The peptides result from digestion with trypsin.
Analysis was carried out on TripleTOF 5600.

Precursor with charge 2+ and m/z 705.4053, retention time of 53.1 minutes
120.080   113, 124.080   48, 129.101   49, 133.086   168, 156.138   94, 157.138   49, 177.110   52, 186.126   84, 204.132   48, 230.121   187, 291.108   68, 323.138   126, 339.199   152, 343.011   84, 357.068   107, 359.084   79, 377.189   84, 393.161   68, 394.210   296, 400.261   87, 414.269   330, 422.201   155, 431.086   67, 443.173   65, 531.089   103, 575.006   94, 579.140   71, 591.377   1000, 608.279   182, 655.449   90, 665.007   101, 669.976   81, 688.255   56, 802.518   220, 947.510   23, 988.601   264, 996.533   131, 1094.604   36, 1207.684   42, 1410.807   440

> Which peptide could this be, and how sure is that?
[Gln->pyro-Glu]-QPNVWFKIPLGK
Posterior probability: 90%

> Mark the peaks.
- Imm-F, 120.080
- y1-H2O, 129.101
- y2-H2O, 186.126
- y2, 204.132
- b3, 323.138
- a4, 394.210
- y4, 414.269
- b4, 422.201
- b5, 608.279
- y6, 655.449
- y7, 802.518
- y8, 988.601
- b8, 996.533

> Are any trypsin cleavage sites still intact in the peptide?
1 missed, following K7.

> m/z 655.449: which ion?
The signal at m/z 655.449 corresponds to y6, namely the last 6 residues (KIPLGK), charge 1+.

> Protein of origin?
17 kDa phloem lectin Lec17-3 (E5676_scaffold313G00610, A0A5A7TVN7), residues 53 to 64; the same sequence is also encoded elsewhere (other genes: 2).

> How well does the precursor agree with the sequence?
The deviation from the calculated m/z of 705.4006 is +6.6 ppm.